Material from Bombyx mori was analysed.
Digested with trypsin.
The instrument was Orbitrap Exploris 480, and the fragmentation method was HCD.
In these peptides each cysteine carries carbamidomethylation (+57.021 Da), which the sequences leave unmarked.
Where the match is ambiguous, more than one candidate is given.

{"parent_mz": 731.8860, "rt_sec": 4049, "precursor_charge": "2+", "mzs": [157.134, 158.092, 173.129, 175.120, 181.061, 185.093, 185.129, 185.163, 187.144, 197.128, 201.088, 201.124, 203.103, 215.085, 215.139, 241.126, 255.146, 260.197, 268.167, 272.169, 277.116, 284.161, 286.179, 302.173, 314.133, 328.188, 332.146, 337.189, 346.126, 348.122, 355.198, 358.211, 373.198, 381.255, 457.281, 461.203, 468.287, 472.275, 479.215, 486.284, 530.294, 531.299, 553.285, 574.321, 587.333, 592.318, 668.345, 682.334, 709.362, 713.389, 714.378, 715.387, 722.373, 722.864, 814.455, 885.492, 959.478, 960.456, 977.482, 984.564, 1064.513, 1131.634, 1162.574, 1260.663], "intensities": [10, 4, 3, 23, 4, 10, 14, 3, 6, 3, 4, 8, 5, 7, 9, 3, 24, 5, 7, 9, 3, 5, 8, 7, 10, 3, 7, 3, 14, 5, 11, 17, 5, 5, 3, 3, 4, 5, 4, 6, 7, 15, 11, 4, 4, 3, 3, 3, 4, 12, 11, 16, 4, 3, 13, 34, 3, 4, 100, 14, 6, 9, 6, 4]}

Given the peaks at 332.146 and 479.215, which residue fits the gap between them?
A difference of 147.069 is observed; it matches phenylalanine (F), residue mass 147.068.

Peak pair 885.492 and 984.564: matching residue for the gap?
The step is 99.072; valine (V) has residue mass 99.068 and matches it.

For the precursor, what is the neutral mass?
1461.757 Da, calculated as (m/z − 1.00728) × 2.

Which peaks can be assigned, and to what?
y1 175.12 | y5 587.33 | y6 715.39 | y7 814.46 | y8 885.49 | y9 984.56 | y10 1131.63 | y11 1260.66 | b2 203.10 | b3 332.15 | b4 479.22 | y1-NH3 158.09 | b2-H2O 185.09 | b3-H2O 314.13 | b4-H2O 461.20

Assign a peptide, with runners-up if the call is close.
TTEFVAVQNAVQR
Confidence: 99%

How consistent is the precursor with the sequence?
Compared with the calculated m/z (731.8861), the error amounts to -0.1 ppm.

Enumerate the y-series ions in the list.
y1, y5, y6, y7, y8, y9, y10 and y11.

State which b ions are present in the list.
b2, b3 and b4.

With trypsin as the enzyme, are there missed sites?
It has none.